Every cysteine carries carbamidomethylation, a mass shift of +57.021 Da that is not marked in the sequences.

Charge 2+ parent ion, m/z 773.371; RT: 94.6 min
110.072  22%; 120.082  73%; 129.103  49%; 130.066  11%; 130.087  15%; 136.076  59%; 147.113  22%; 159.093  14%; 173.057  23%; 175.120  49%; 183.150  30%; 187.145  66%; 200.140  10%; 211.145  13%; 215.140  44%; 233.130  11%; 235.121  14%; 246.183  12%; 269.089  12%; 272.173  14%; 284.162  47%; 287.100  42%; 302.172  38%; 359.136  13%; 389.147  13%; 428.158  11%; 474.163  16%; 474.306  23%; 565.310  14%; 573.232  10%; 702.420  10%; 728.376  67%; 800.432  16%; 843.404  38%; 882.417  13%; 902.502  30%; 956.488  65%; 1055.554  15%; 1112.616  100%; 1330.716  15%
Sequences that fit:
1. DGNFGVLDYYNLR, probability 99%
Elemental formula: C70H100N18O22 | Theoretical neutral mass: 1544.7260 Da | Bond coverage: 8 of 12 | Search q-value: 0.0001 | Protein: Flotillin-like protein FloA (floA, A0A6G7GWM8) | Position in protein: 308-320
Peaks accounted for:
m/z 120.082: imm. F
m/z 136.076: imm. Y
m/z 173.057: b2
m/z 175.120: y1
m/z 269.089: b3-H2O
m/z 287.100: b3
m/z 474.163: b5-NH3
m/z 565.310: y4
m/z 573.232: b6-NH3
m/z 728.376: y5
m/z 843.404: y6
m/z 956.488: y7
m/z 1055.554: y8
Likely co-fragmented peptide: TLSMPIAELDLSVR (2+), giving b2 215.140, b3 302.172, y4 474.306, y6 702.420, y8 902.502, y12 1330.716

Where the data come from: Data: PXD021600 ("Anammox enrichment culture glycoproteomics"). The study covers Candidatus Kuenenia stuttgartensis and Candidatus Brocadia sapporoensis. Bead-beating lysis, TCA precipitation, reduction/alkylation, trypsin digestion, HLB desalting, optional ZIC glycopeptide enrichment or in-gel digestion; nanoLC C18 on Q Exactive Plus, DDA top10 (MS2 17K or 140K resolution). Cleaved with trypsin. MS/MS fragmentation: HCD.